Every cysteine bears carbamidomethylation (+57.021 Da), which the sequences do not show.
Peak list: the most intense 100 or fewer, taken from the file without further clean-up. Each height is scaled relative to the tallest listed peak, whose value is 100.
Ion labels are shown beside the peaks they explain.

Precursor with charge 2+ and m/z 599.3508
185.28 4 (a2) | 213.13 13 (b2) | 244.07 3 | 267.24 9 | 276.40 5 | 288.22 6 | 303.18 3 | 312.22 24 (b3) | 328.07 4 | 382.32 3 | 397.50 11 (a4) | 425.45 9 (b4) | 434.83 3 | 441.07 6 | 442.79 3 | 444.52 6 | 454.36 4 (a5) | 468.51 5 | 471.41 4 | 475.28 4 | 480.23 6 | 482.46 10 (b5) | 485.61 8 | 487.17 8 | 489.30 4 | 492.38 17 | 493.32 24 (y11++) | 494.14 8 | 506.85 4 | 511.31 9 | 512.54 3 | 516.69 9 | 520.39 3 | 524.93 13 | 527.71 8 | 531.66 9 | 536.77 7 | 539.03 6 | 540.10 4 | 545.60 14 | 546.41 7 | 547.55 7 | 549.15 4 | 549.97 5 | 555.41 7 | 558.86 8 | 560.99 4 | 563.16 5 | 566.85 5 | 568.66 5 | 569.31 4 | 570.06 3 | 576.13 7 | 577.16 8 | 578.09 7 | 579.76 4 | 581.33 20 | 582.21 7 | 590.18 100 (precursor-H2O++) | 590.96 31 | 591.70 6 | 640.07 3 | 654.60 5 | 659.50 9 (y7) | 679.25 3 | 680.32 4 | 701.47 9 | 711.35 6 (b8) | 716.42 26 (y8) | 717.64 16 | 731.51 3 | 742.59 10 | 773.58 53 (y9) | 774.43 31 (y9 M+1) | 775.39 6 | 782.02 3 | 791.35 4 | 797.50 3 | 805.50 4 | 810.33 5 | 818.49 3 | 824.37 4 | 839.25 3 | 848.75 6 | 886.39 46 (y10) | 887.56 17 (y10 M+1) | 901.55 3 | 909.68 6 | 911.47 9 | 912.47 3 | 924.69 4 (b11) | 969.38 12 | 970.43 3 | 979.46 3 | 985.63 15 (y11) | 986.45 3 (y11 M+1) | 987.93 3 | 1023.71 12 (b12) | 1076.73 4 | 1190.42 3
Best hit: VLVIGGGDGGVVR
How sure: 99%
Other contenders: n/a
Modified residues: none; Molecular formula: C52H92N16O16; Monoisotopic mass: 1196.6877 Da; Mass error: -0.6 ppm; Matched intensity: 46%; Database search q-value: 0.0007; Source protein: PABS domain-containing protein (M408DRAFT_73440, A0A0C3B3E8); Position in protein: 92-104; Organism: Serendipita vermifera; Precursor neutral mass: 1196.687 Da; Order not fixed by the main ion series: V1-L2, G7-D8, G9-V11

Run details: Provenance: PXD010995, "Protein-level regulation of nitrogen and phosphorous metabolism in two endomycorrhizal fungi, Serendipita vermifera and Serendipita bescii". The sample was prepared from Serendipita vermifera MAFF 305830. Sample conditions: method: 2D LC-MS/MS, LTQ Orbitrap. Digestion of the proteins employed trypsin. The fragment scans are low resolution (about ±0.5 m/z).